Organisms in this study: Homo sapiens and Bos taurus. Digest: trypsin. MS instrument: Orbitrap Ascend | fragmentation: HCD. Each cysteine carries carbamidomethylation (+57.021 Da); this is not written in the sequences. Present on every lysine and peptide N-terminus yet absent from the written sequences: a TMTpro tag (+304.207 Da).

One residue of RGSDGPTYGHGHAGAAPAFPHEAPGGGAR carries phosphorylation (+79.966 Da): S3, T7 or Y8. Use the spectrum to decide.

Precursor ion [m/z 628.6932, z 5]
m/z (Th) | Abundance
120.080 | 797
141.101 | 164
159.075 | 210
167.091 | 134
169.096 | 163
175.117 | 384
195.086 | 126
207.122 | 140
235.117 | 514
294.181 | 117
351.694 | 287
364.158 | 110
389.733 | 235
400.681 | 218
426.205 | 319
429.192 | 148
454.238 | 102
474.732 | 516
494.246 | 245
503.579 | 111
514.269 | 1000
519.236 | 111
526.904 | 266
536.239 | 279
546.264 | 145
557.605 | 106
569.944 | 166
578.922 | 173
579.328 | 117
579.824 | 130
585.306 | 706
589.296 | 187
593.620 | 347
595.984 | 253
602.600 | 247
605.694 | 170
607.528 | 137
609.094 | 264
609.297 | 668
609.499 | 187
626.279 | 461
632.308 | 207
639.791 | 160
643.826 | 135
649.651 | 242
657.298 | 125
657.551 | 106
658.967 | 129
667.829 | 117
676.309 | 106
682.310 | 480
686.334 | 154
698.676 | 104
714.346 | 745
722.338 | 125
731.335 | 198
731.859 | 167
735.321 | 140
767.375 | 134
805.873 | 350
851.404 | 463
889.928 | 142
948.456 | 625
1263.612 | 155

Take b4^2+ at 400.681 and b5^2+ at 429.192: this evidence fits S3 and not T7. When tested against b4^2+ at 400.681 and b5^2+ at 429.192, the placement at S3 holds and the placement at Y8 does not. RGS(ph)DGPTYGHGHAGAAPAFPHEAPGGGAR, with S3 as the site.

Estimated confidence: confident, 99%
Matched peaks:
imm. F: 120.080
internal-AP-28: 141.101
internal-GH-28: 167.091
internal-AP: 169.096
y1: 175.117
internal-GH: 195.086
internal-PH-28: 207.122
internal-PH: 235.117
b3-98^2+: 294.181
b4-98^2+: 351.694
internal-PHE: 364.158
b4^2+: 400.681
y9^2+: 426.205
b5^2+: 429.192
y10^2+: 474.732
y6: 514.269
b7-18^2+: 519.236
b12^3+: 536.239
y18^3+: 557.605
b14^3+: 578.922
y7: 585.306
b9-98^2+: 589.296
b15^3+: 602.600
precursor-98^5+: 609.094
precursor-98^5+ M+1: 609.297
precursor-98^5+ M+2: 609.499
b16^3+: 626.279
y13^2+: 632.308
y14^2+: 667.829
b18^3+: 682.310
b11-98^2+: 686.334
y8: 714.346
b19^3+: 731.335
y16^2+: 731.859
b11^2+: 735.321
y17^2+: 767.375
y9: 851.404
b16-98^2+: 889.928
y10: 948.456
y13: 1263.612